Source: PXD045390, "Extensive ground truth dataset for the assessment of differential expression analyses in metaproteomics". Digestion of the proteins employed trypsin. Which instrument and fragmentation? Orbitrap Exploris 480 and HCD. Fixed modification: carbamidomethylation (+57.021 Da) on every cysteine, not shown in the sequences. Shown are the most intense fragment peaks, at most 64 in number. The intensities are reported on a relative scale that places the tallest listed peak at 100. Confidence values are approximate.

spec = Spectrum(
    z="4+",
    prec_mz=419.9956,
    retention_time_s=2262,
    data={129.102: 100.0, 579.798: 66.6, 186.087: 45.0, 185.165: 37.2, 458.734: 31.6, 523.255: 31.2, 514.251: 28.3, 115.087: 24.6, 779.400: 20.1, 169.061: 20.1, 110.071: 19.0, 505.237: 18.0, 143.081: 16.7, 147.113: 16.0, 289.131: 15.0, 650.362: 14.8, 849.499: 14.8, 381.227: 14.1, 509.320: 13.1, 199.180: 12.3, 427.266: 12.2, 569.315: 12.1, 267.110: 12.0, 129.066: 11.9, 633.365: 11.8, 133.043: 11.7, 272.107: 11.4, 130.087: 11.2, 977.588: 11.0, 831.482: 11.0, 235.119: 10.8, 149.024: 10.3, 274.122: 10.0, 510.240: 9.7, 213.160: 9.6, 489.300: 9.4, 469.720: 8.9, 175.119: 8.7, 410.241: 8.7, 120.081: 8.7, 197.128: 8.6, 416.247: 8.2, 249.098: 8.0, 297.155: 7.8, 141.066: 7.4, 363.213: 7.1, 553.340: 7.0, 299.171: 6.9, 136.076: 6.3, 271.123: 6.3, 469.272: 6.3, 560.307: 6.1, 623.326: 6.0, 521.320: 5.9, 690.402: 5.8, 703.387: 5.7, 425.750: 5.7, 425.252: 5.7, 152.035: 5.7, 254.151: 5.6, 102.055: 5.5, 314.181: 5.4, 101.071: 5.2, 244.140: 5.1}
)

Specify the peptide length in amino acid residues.
Its length is 15 residues.

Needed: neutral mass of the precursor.
By the relation M = (m/z − 1.00728) × 4, M is 1675.953 Da.

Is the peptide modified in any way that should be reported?
None.

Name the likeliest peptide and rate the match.
GQILCKPGSVKPHKK (prob. 99%)

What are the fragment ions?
{"imm(Q)": 101.071, "imm(H)": 110.071, "y1-H2O": 129.102, "y1-NH3": 130.087, "imm(C(cam))": 133.043, "y1": 147.113, "b2-NH3": 169.061, "b2": 186.087, "b3": 299.171, "y9^2+": 489.300, "y4": 509.320, "y10^2+": 553.340, "y9": 977.588}

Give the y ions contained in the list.
y1, y4, y9 and y10.

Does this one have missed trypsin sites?
Yes: after K14 (1 in all).

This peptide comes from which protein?
Elongation factor Tu (tuf1, Q1MIE3, Rhizobium johnstonii), residues 287 to 301; it is shared, with other genes numbering 1.